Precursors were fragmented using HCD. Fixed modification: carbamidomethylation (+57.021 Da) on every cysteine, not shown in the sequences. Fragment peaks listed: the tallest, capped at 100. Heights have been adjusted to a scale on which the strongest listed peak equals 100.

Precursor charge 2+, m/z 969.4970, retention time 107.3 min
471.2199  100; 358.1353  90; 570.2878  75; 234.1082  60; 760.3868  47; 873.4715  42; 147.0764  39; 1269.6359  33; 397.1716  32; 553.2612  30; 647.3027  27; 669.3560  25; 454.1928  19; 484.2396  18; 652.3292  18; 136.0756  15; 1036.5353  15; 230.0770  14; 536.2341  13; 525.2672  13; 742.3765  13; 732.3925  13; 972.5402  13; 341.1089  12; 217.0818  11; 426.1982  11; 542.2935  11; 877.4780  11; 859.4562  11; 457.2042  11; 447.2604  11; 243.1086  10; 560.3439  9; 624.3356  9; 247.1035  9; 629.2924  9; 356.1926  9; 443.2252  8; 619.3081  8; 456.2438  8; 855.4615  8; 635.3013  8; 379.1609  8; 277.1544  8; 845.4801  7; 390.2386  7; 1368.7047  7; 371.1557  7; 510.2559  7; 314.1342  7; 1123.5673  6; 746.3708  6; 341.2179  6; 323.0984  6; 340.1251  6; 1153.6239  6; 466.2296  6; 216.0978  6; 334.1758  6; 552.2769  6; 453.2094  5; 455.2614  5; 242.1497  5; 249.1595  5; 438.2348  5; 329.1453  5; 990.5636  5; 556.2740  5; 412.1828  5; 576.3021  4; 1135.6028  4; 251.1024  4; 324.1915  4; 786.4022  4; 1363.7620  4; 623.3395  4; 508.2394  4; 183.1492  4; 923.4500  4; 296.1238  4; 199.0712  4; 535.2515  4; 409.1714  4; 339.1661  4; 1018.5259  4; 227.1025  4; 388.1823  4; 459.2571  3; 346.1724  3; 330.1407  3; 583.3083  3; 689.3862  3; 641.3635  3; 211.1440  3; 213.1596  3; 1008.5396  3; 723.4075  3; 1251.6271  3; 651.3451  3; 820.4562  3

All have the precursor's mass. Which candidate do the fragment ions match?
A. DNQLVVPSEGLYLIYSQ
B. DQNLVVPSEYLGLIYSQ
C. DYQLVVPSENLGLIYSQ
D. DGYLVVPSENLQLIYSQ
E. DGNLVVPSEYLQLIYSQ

A

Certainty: confident
What each peak is: 136.08 is imm. Y, 147.08 is y1, 213.16 is LV internal, 216.10 is y2-H2O, 217.08 is y2-NH3, 230.08 is b2, 234.11 is y2, 242.15 is QL internal, 243.11 is NQ internal, 249.16 is LY-CO internal, 251.10 is YS internal, 277.15 is LY internal, 296.12 is PSE-H2O internal, 314.13 is PSE internal, 330.14 is a3, 334.18 is GLY internal, 340.13 is b3-H2O, 341.11 is b3-NH3, 341.22 is QLV internal, 356.19 is NQL internal, 358.14 is b3, 371.16 is PSEG internal, 379.16 is y3-H2O, 390.24 is LYL internal, 397.17 is y3, 443.23 is a4, 447.26 is GLYL internal, 453.21 is b4-H2O, 454.19 is b4-NH3, 455.26 is NQLV internal, 471.22 is b4, 484.24 is PSEGL internal, 510.26 is y4, 542.29 is a5, 552.28 is b5-H2O, 553.26 is b5-NH3, 570.29 is b5, 623.34 is y5, 641.36 is a6, 647.30 is PSEGLY internal, 651.35 is b6-H2O, 652.33 is b6-NH3, 669.36 is b6, 786.40 is y6, 1251.63 is y11-H2O, 1269.64 is y11, 1368.70 is y12